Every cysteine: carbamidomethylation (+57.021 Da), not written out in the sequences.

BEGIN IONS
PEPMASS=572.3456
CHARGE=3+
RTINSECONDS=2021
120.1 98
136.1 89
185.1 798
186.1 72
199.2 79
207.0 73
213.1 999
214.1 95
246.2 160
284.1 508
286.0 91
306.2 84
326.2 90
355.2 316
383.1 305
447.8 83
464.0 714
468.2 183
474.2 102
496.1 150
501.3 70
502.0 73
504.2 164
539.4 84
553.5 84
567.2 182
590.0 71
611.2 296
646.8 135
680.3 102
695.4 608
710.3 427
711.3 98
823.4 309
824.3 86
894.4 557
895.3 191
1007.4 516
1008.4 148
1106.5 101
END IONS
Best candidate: VLLPDAVLAIVHVEAR
Confidence: very high
Molecular formula: C79H135N21O21; Calculated mass: 1714.0141 Da; Mass error: +0.5 ppm; Share of listed intensity explained: 73%; Bonds covered: 12 of 15; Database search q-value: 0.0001; Protein: JNK-interacting protein 3 (syd, Q9GQF1); Location: 943-958; Neutral mass: 1714.015 Da
Interpreted peaks: 213.1 = b2 | 185.1 = a2 | 464.0 = y13^3 | 695.4 = y13^2 | 894.4 = y8 | 1007.4 = y9 | 710.3 = y6 | 823.4 = y7 | 611.2 = y5 | 895.3 = y8 iso1 | 504.2 = y9^2 | 246.2 = y2 | 1008.4 = y9 iso1 | 646.8 = y12^2 | 474.2 = y4 | 1106.5 = y10 | 711.3 = y6 iso1 | 326.2 = b3 | 824.3 = y7 iso1 | 539.4 = y15^3 | 306.2 = y5^2 | 447.8 = y8^2 | 502.0 = y14^3

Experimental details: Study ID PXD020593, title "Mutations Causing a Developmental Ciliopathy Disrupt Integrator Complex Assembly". Organisms in this study: Drosophila melanogaster and Homo sapiens. Sample details: strain: S2. Proteins were digested with trypsin. The peptides were measured on Orbitrap Fusion. Fragment tolerance: 0.5 m/z.